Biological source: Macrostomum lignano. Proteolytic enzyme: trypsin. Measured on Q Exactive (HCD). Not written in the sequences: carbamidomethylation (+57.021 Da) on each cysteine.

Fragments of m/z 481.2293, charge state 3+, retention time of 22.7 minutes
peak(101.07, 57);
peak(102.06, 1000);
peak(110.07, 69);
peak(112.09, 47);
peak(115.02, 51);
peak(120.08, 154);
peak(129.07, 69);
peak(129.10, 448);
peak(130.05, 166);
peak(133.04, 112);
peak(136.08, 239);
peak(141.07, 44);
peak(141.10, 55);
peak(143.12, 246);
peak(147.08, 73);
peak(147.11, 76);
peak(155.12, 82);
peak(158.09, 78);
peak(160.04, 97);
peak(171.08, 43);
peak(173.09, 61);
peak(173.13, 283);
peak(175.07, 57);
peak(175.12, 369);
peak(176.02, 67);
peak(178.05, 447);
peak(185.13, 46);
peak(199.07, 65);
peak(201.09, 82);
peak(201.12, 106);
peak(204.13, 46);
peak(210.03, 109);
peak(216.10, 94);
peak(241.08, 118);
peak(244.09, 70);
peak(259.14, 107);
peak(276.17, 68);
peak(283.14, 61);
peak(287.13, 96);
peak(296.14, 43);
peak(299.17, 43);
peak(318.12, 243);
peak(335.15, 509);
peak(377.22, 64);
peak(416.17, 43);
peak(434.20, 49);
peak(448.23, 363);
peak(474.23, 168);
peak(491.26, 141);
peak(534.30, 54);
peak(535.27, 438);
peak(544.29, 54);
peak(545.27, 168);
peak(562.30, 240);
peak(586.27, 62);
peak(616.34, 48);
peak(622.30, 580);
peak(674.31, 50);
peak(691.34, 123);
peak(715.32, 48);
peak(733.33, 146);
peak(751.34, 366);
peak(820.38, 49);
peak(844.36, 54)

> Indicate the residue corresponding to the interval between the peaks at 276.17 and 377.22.
The residue mass of threonine (T) is 101.05, which matches the gap of 101.05.

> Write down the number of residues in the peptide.
It contains 12 residues.

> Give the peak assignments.
y1 +R 175.12, y2 +C 335.15, y3 +I 448.23, y4 +S 535.27, y5 +S 622.30, y6 +E 751.34, b2 +KF 276.17, b3 +T 377.22, b4 +N 491.26, b5 +A 562.30, b6 +E 691.34, b7 +E 820.38, y1-NH3 158.09, y2-NH3 318.12, y6-H2O 733.33, b2-NH3 259.14, b4-NH3 474.23, b5-H2O 544.29, b5-NH3 545.27, b6-NH3 674.31, a5 534.30, int SS-CO 147.08, int AE-CO 173.09, int SI-CO 173.13, int SS 175.07, int AE 201.09, int SI 201.12, int TN 216.10, int TNA 287.13, int TNAE 416.17, int FTNA 434.20, E immonium 102.06, R-NH3 immonium 112.09, F immonium 120.08, C(cam) immonium 133.04

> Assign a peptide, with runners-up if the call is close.
KFTNAEESSICR - 99%

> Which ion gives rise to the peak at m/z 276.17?
Identity of m/z 276.17: b2 - the first 2 residues (KF), charge 1+.

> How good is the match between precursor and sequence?
Since the calculated m/z is 481.2295, the error works out to -0.5 ppm.

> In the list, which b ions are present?
b2, b3, b4, b5, b6 and b7.